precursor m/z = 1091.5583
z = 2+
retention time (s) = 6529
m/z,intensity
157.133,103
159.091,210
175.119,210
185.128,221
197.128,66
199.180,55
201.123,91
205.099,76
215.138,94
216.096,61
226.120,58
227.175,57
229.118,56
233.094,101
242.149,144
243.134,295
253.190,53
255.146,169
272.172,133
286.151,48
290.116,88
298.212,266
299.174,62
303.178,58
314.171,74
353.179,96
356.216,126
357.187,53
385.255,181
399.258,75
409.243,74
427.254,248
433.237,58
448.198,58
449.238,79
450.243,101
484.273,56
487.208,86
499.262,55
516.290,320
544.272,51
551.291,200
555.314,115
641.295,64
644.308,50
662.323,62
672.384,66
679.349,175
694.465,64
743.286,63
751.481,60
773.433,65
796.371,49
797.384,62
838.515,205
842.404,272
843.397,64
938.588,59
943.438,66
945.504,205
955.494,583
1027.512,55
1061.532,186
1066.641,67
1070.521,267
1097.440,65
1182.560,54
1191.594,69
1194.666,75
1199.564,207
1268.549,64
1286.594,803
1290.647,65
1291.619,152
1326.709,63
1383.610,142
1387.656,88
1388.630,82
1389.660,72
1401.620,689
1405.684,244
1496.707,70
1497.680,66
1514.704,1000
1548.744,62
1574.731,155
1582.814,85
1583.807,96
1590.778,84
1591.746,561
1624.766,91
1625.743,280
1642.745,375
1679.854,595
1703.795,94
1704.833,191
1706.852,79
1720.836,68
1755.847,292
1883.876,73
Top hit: ALLELQLDSEDLYQTFQR [very high]
Modified residues: none
Theoretical neutral mass: 2181.0954 Da
Explained intensity: 50%
Protein match: Tr-type G domain-containing protein (g.30606, A0A1B6FPH2)
Order not fixed by the main ion series: A1-L2, L5-Q6
What each peak is:
y12	1514.704
y10	1286.594
y11	1401.620
y7	955.494
LE internal	243.134
y14	1755.847
y13-NH3	1625.743
y6	842.404
y8	1070.521
b3	298.212
b4	427.254
b2	185.128
y1	175.119
y9	1199.564
y4	551.291
y5	679.349
LQ internal	242.149
y11-H2O	1383.610
LLE internal	356.216
a2	157.133
y3	450.243
LE-CO internal	215.138
y13-H2O	1624.766
a4	399.258
b4-H2O	409.243
y12-H2O	1496.707
y12-NH3	1497.680
y5-NH3	662.323
y2	303.178
LL internal	227.175
LD internal	229.118
LELQ internal	484.273
LL-CO internal	199.180
y2-NH3	286.151
Another precursor seems to contribute: TVMYSQLQPWSAAGAPPC[Carbamidomethyl]MEQVSGPLVPLR/3 at m/z 1090.88, with b2 201.123, y3 385.255, y7 751.481, y8 838.515, b15 1591.746, y15 1679.854

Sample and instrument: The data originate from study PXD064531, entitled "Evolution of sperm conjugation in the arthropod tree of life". The sample: organism: Cuerna striata; material: spermatostyles (pooled from several males); extract: SDS-PAGE gel slice, in-gel tryptic digest; fraction: gel slice 3. The digest was prepared with trypsin. The instrument was Orbitrap Fusion Lumos.